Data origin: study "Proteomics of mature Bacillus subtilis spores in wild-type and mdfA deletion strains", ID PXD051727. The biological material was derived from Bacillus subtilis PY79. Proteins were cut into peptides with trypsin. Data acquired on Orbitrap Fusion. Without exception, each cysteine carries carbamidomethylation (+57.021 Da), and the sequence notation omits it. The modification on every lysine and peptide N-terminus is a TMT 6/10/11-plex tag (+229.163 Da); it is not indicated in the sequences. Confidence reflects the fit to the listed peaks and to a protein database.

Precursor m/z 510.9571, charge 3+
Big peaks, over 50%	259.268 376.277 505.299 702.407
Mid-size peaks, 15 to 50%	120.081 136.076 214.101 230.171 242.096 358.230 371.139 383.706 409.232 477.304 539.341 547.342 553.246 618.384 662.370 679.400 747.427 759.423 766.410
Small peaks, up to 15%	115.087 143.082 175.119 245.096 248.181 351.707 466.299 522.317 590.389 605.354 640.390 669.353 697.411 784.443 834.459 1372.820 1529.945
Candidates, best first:
1. QFIESGTYK, 99%
Modifications: only the fixed ones; Monoisotopic mass: 1529.8495 Da; Explained intensity: 48%; Cleavages seen: 8 of 8; Source protein: Beta-ketoacyl-[acyl-carrier-protein] synthase III 1 (fabHA, O34746); Position in protein: 124-132; Precursor neutral mass: 1529.849 Da
Labelled peaks:
b2: 505.299
y1: 376.277
intact tag: 230.171
b1: 358.230
y2: 539.341
b3: 618.384
b4: 747.427
immonium Y: 136.076
y4-18: 679.400
immonium F: 120.081
a2: 477.304
a3: 590.389
y2-17: 522.317
y3: 640.390
y4: 697.411
y5: 784.443
b5: 834.459